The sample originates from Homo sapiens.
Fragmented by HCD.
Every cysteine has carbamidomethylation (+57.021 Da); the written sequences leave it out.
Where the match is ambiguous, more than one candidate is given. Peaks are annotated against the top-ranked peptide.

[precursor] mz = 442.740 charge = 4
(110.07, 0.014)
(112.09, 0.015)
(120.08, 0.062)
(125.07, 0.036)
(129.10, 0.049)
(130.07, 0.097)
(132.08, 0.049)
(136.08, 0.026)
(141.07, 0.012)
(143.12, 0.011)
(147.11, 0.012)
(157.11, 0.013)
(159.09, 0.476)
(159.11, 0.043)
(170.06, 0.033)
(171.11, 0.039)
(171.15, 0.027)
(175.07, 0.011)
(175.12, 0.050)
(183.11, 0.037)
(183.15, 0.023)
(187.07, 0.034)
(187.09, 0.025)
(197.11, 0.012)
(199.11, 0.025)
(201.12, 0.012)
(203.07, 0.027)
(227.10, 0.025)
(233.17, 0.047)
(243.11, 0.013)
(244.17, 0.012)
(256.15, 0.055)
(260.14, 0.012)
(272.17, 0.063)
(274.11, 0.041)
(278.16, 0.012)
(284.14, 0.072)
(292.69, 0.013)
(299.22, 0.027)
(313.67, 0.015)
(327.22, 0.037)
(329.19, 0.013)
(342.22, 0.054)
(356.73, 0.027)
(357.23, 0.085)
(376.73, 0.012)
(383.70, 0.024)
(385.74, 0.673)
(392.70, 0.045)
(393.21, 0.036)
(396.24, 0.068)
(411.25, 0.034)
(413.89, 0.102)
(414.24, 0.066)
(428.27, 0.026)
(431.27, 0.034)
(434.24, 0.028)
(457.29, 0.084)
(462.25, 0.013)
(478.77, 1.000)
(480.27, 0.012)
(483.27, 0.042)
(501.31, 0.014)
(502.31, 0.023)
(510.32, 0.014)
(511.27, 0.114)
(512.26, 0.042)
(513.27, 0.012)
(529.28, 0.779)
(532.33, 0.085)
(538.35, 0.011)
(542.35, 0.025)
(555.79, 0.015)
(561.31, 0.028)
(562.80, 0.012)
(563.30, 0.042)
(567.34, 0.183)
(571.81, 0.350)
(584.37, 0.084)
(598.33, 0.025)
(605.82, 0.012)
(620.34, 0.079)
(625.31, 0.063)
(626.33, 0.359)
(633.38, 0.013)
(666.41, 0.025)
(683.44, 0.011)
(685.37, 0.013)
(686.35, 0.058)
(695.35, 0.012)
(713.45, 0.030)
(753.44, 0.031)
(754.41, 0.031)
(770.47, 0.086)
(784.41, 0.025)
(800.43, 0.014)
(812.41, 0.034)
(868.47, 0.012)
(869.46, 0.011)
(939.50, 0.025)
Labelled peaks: y9²⁺ = 478.77, b5 = 529.28, y7²⁺ = 385.74, imm. W = 159.09, b6 = 626.33, y10²⁺ = 571.81, y5-NH3 = 567.34, b5-H2O = 511.27, y11³⁺ = 413.89, y7 = 770.47, y5 = 584.37, y11²⁺ = 620.34, internal PW = 284.14, b4-H2O = 396.24, y2 = 272.17, internal PW-CO = 256.15, y6²⁺ = 342.22, y1 = 175.12, y10-NH3²⁺ = 563.30, internal ADS = 274.11, internal GL = 171.11, b3 = 327.22, internal LS-H2O = 183.11, internal AD = 187.07, y3-NH3 = 411.25, b7 = 812.41, y7-NH3 = 753.44, y8-H2O²⁺ = 434.24, internal SD = 203.07, a3 = 299.22, y9-NH3 = 939.50, y6-NH3 = 666.41, a6 = 598.33, b6²⁺ = 313.67, imm. R-NH3 = 112.09, y4-NH3 = 510.32, y1-H2O = 157.11, y5²⁺ = 292.69, y7-H2O²⁺ = 376.73, y10-H2O²⁺ = 562.80, y8-NH3 = 868.47, internal LS = 201.12, b2-NH3 = 197.11, internal GL-CO = 143.12, y6 = 683.44, internal SD-CO = 175.07
Best candidate: RGLSDPWADSVGVRPR
P(correct): 0.99
Other candidates: n/a
Modifications: none
Elemental formula: C76H122N26O23
Calculated monoisotopic mass: 1766.9176 Da
Bonds covered: 9 of 15
Source protein: Thyrotropin-releasing hormone-degrading ectoenzyme (TRHDE, Q9UKU6)
Residues: 58-73
Species: Homo sapiens
Order not shown by the fragments: R1-L3, S4-D5, A8-D9, G12-R14